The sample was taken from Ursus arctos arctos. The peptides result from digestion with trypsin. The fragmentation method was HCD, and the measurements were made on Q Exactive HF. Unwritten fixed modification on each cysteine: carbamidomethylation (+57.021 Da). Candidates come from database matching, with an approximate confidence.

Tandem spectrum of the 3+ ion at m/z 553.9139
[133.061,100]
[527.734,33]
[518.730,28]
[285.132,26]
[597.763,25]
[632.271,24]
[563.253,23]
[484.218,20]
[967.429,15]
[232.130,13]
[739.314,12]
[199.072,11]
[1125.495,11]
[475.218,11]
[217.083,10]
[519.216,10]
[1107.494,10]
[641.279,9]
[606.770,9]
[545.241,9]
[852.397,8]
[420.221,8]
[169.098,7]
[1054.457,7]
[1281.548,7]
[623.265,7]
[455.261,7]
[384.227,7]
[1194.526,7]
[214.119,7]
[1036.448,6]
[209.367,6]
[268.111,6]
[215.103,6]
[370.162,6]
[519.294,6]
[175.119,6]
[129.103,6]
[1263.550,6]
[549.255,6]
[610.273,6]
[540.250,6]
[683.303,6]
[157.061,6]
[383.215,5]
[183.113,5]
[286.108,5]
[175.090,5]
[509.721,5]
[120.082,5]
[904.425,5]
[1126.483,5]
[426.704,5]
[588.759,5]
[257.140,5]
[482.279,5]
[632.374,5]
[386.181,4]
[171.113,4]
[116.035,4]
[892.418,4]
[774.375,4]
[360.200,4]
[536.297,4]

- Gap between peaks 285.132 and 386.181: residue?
  The peaks are 101.049 apart, matching threonine (T) with residue mass 101.048.

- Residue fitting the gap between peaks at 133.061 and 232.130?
  Subtraction gives 99.069, which matches the residue mass of valine (V) (99.068).

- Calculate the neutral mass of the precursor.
  Computed: 1658.720 Da. Method: (m/z − 1.00728) × 3.

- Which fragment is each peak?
  133.061 y1 | 232.130 y2 | 285.132 b2 | 386.181 b3 | 610.273 b5 | 739.314 b6 | 370.162 b6^2+ | 852.397 b7 | 426.704 b7^2+ | 967.429 b8 | 484.218 b8^2+ | 1054.457 b9 | 527.734 b9^2+ | 1125.495 b10 | 563.253 b10^2+ | 606.770 b11^2+ | 116.035 y1-17 | 214.119 y2-18 | 215.103 y2-17 | 475.218 b8-18^2+ | 1036.448 b9-18 | 518.730 b9-18^2+ | 1107.494 b10-18 | 1194.526 b11-18 | 597.763 b11-18^2+ | 1281.548 b12-18 | 641.279 b12-18^2+ | 257.140 a2 | 199.072 int(SE-18) | 217.083 int(SE) | 120.082 imm. F

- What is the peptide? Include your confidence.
  #1 FHTSHELDSASSEVN 99%

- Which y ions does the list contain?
  y1 and y2.

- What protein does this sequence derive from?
  Secreted phosphoprotein 1 (SPP1, A0A452SB87, Ursus americanus), residues 284 to 298 (other genes whose proteins hold it: 1).

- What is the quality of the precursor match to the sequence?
  Calculated m/z: 553.9130; error: +1.6 ppm.